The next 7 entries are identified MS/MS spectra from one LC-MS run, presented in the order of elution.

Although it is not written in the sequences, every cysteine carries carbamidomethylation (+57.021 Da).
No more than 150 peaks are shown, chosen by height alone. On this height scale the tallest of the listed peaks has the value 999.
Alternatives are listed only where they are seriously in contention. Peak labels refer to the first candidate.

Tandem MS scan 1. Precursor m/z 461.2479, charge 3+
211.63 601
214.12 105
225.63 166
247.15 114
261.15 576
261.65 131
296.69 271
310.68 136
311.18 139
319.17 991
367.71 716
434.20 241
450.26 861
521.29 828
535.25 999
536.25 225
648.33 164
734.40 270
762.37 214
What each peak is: y3 (319.17), y4 (434.20), y5 (535.25), y6 (648.33), y7 (762.37), b4 (450.26), b4^2 (225.63), b5 (521.29), b5^2 (261.15), b6^2 (310.68), b7 (734.40), b7^2 (367.71), int(VN) (214.12), b5^2 isotope (261.65), y5 isotope (536.25)
Possible sequences:
1) GRVHAVNITDGSR (very high)
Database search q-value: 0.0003
Residues whose order the peaks leave open: G1-H4, G11-R13

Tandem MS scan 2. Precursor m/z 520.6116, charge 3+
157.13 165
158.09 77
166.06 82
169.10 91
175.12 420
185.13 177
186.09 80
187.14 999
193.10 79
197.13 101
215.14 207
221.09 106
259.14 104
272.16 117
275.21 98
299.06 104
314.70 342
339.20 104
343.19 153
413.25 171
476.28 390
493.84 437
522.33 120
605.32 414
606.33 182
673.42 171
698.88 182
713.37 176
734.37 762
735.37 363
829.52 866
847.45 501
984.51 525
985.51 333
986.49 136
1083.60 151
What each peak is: y1 (175.12), y4 (476.28), y5 (605.32), y6 (734.37), y7 (847.45), y8 (984.51), y9 (1083.60), y12^2 (698.88), b2 (221.09), b6 (713.37), y1-NH3 (158.09), y2-NH3 (259.14), a2 (193.10), int(GQ) (186.09), int(LT-CO) (187.14), int(LT-H2O) (197.13), int(LT) (215.14), int(GQKV) (413.25), y5 isotope (606.33), y6 isotope (735.37), y8 isotope (985.51)
Possible sequences:
1) YGQKVHLEESLTR (very high)
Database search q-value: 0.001
Residues whose order the peaks leave open: Q3-K4, S10-T12

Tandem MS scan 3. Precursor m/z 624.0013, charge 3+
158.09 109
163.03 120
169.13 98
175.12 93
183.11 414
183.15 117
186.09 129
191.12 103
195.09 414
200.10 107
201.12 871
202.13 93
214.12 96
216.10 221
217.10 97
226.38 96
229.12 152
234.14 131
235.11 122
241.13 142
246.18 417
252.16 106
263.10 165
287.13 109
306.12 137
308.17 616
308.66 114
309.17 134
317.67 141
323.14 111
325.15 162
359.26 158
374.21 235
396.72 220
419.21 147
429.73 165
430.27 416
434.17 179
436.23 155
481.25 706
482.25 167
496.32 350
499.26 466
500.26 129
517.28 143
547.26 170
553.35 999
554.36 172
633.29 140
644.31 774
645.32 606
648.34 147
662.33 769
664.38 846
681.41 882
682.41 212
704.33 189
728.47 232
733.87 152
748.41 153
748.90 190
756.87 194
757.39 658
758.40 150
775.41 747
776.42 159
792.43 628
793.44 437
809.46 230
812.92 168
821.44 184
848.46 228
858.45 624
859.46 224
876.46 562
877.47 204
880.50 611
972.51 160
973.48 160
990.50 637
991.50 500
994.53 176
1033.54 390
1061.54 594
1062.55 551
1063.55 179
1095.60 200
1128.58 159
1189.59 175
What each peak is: y2 (246.18), y3 (359.26), y4 (496.32), y5 (553.35), y6 (681.41), y7 (809.46), y8 (880.50), y9 (994.53), y10 (1095.60), y14^2 (821.44), b2 (229.12), b4 (499.26), b5 (662.33), b6 (775.41), b7 (876.46), b8 (990.50), b9 (1061.54), b10 (1189.59), b14^2 (812.92), y6-NH3 (664.38), y7-NH3 (792.43), y7-NH3^2 (396.72), b3-H2O (325.15), b4-H2O (481.25), b4-H2O^2 (241.13), b5-H2O (644.31), b6-H2O (757.39), b7-H2O (858.45), b7-H2O^2 (429.73), b8-NH3 (973.48), a2 (201.12), a7 (848.46), a9 (1033.54), int(NA-CO) (158.09), int(NA) (186.09), int(GH) (195.09), int(AQ) (200.10), int(VN) (214.12), int(TN) (216.10), int(TNA) (287.13), int(GHL) (308.17), int(QGH) (323.14), int(QGHL) (436.23), a2 isotope (202.13), b4-H2O isotope (482.25), b4 isotope (500.26), b5-H2O isotope (645.32), y6 isotope (682.41), b6-H2O isotope (758.40), b6 isotope (776.42), y7-NH3 isotope (793.44), b7-H2O isotope (859.46), b8 isotope (991.50), b9 isotope (1062.55), b9 2nd isotope (1063.55)
Possible sequences:
1) EVNRYLTNAQQGHLVK (very high)
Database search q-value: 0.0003
Residues whose order the peaks leave open: E1-V2, N3-R4, V15-K16

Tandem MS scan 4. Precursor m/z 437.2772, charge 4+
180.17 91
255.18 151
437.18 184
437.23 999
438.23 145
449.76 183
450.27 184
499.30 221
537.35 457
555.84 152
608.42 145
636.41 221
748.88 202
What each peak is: y7^2 (449.76), y8^2 (499.30), y9^2 (555.84), b5 (537.35), b6 (636.41), a6 (608.42), y7^2 isotope (450.27)
Possible sequences:
1) GLRPIVIVNKIDRPR (high)
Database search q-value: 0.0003
Residues whose order the peaks leave open: G1-I5, N9-R15

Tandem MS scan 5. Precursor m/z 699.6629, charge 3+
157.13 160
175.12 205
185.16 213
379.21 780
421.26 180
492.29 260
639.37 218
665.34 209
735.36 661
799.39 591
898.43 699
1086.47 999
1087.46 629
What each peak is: y1 (175.12), y3 (379.21), y4 (492.29), y5 (639.37), y6 (799.39), y9 (1086.47), b4 (421.26), b7 (735.36), b8 (898.43), a2 (157.13)
Possible sequences:
1) ALVHGPCYIGDDCFIGFR (very high)
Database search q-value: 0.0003
Residues whose order the peaks leave open: A1-H4, G5-C7, G10-D12, G16-F17

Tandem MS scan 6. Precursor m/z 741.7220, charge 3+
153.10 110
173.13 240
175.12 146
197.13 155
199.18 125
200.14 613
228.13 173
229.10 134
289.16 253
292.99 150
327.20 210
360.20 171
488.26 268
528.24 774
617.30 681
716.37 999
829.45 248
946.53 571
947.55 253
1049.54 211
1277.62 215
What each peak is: y1 (175.12), y3 (289.16), y4 (360.20), y5 (488.26), y6 (617.30), y7 (716.37), y8 (829.45), y10 (1049.54), y12 (1277.62), b8 (946.53), int(PM) (229.10)
Possible sequences:
1) LRLLYESAPMGYLVEQAGGR (high)
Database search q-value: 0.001
Residues whose order the peaks leave open: L1-A8, P9-M10, G11-Y12

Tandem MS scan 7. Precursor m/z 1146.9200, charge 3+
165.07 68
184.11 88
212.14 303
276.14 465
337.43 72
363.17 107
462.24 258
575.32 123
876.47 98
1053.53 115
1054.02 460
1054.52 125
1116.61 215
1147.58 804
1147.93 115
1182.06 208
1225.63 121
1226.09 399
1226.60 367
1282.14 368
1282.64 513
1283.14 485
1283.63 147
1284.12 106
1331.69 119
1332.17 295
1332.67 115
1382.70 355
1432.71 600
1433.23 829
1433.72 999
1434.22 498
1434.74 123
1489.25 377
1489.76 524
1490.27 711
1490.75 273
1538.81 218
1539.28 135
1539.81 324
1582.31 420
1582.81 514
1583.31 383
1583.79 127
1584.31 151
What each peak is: y10 (1116.61), y20^2 (1053.53), y23^2 (1182.06), y25^2 (1282.14), y26^2 (1331.69), y28^2 (1432.71), y29^2 (1489.25), y30^2 (1538.81), y31^2 (1582.31), b2 (276.14), b3 (363.17), b4 (462.24), b5 (575.32), b8 (876.47), b2-CH4SO (212.14), y25^2 isotope (1282.64), y25^2 2nd isotope (1283.14), y29^2 isotope (1489.76), y29^2 2nd isotope (1490.27), y31^2 isotope (1582.81), y31^2 2nd isotope (1583.31)
Possible sequences:
1) M(ox)KSVITTVISAADAAGRFPSTSDLESVQGSIQR (high)
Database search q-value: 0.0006
Residues whose order the peaks leave open: M1-K2, I9-S10, A11-D13, A14-D23, L24-R33

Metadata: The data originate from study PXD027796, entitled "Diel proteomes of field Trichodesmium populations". Field populations of the nitrogen-fixing cyanobacterium Trichodesmium were sampled over a diel cycle in the subtropical Atlantic to follow day-night oscillations of the proteome. Colonies were collected in biological triplicate at several time points, and the study asks how photosynthesis and nitrogen fixation can occur together during the day. Sample details: organism: Trichodesmium; material: colonies of mixed morphology; setting: open ocean surface, subtropical Atlantic; extract: SDS protein extract, tryptic digest. Enzyme: trypsin. Instrument used: Q Exactive HF.